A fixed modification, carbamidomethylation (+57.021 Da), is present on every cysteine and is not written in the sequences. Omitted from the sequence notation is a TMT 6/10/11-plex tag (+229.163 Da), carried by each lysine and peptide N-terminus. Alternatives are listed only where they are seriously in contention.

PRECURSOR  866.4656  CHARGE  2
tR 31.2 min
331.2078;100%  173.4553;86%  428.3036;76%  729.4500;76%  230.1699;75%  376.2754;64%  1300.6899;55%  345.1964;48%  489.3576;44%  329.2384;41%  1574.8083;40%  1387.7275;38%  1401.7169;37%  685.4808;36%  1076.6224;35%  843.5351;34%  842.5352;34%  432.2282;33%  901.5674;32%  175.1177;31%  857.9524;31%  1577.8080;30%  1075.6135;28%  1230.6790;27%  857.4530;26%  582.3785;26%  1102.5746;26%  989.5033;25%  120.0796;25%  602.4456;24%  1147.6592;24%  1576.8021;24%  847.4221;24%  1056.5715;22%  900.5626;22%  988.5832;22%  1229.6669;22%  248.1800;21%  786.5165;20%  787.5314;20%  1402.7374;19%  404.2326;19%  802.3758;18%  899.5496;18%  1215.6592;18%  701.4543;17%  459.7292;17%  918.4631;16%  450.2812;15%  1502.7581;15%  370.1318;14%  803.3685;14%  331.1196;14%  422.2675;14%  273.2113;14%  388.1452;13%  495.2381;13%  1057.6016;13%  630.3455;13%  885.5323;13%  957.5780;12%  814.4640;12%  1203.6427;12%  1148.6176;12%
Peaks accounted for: 175.1177 [y1], 331.2078 [y3], 630.3455 [y6], 814.4640 [y8], 885.5323 [y9], 1056.5715 [y11], 1203.6427 [y12], 1300.6899 [y13], 1387.7275 [y14], 345.1964 [b1], 432.2282 [b2], 847.4221 [b6], 918.4631 [b7], 989.5033 [b8], 1102.5746 [b9], 1215.6592 [b10], 1401.7169 [b12], 404.2326 [a2], 857.4530 [prec-H2O^2], 857.9524 [prec-NH3^2], 120.0796 [imm. F], 230.1699 [cleaved tag]
Likeliest peptide: DSPFGNAALLADVGR
Chance of being right: 99%
Not ruled out: none close
Modified residues: only the fixed ones | Elemental formula: C73[13C]4H123N20[15N]O24 | Mass error: +0.7 ppm | Organism: Arabidopsis thaliana | Neutral mass: 1730.917 Da | Order taken from the database: G5-N6, A11-D12, V13-G14

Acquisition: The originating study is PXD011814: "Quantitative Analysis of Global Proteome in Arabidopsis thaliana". Sample species: Arabidopsis thaliana. Recorded for this sample: material: seedling. Proteins were digested with trypsin. Measured on Q Exactive (HCD).